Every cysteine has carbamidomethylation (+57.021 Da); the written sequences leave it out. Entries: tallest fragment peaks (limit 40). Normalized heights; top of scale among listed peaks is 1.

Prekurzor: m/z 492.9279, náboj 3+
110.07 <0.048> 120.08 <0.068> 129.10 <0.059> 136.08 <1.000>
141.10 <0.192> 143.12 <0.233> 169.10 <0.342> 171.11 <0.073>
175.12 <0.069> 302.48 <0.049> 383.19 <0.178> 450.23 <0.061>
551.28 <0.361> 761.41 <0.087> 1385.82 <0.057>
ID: GLYPAVDPLTSTSR (confidence 0.90)
Modified residues: none; Mass error: -0.1 ppm; Share of listed intensity explained: 90%; Precursor neutral mass: 1475.762 Da
Fragment ions: y1 175.12, y4 450.23, y5 551.28, y7 761.41, b2 171.11, a2 143.12, PA-CO internal 141.10, PA internal 169.10, PAVD internal 383.19, imm Y 136.08

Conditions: For digestion, trypsin was used. Instrument: Q Exactive HF.